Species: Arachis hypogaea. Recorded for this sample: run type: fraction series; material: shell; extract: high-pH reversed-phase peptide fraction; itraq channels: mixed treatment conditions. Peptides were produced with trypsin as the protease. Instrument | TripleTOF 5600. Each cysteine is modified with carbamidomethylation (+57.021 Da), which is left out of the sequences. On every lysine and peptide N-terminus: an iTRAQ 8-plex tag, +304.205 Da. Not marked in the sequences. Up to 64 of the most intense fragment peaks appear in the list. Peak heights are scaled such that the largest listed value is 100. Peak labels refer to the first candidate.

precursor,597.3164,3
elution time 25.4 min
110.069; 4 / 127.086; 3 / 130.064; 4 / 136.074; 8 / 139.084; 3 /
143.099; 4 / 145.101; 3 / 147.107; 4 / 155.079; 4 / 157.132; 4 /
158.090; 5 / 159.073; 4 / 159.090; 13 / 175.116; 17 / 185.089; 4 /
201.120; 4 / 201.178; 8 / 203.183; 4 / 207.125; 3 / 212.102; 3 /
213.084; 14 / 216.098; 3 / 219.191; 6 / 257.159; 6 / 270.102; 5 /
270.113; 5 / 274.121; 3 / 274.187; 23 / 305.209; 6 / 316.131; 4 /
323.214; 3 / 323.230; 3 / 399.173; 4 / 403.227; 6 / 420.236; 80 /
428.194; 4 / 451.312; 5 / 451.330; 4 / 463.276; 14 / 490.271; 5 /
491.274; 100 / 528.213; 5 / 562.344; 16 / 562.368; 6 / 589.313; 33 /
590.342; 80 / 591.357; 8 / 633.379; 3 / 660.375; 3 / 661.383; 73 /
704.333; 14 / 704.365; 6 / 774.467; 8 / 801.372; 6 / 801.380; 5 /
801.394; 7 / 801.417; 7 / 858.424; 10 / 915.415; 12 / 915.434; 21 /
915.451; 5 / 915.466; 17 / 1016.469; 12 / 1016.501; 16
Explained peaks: [(127.09, "internal GP-CO"), (155.08, "internal GP"), (158.09, "y1-NH3"), (159.09, "imm. W"), (175.12, "y1"), (212.10, "internal GGP"), (213.08, "internal PD"), (216.10, "internal TGG"), (257.16, "y2-NH3"), (274.19, "y2"), (305.21, "tag ion"), (316.13, "internal WE"), (403.23, "y3"), (420.24, "b1"), (463.28, "a2"), (491.27, "b2"), (562.34, "a3"), (589.31, "y4"), (590.34, "b3"), (661.38, "b4"), (704.33, "y5"), (774.47, "b5"), (801.39, "y6"), (858.42, "y7"), (915.43, "y8"), (1016.47, "y9")]
Likeliest peptide: DAVALTGGPDWEVR
Posterior probability: 0.99
Runners-up: -
Formula: C72[13C]7H124N21[15N]O25
Explained intensity: 74%
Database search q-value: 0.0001
Order not shown by the fragments: none